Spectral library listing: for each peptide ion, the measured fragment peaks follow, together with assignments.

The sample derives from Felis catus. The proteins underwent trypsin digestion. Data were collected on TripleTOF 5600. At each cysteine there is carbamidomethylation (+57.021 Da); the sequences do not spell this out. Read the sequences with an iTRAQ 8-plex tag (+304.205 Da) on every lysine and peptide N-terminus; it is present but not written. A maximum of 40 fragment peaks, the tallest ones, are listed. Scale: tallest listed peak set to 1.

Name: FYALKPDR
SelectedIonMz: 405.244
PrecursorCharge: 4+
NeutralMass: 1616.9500
peak_mz: [110.072, 136.076, 139.091, 141.093, 143.110, 145.105, 153.115, 158.090, 161.108, 163.111, 175.120, 188.151, 201.182, 201.195, 203.186, 205.193, 213.090, 219.193, 221.203, 223.198, 273.124, 290.146, 304.225, 305.205, 305.217, 317.192, 323.216, 370.173, 387.198, 387.214, 424.283, 440.278, 441.278, 451.317, 452.288, 461.302, 587.348, 615.347, 699.416, 862.466]
h: [0.096, 1.000, 0.216, 0.181, 0.150, 0.216, 0.140, 0.170, 0.134, 0.181, 0.570, 0.107, 0.312, 0.117, 0.160, 0.184, 0.107, 0.165, 0.112, 0.099, 0.138, 0.107, 0.096, 0.483, 0.256, 0.166, 0.107, 0.160, 0.452, 0.150, 0.202, 0.129, 0.168, 0.128, 0.408, 0.110, 0.138, 0.173, 0.117, 0.131]
ion: [null, "immonium Y", null, null, null, null, null, "y1-NH3", null, null, "y1", null, null, null, null, null, "internal-PD", null, null, null, "y2-NH3", "y2", null, null, null, null, null, "y3-NH3", "y3", null, "a1", null, null, null, "b1", null, "a2", "b2", null, null]
Reliability: 0.99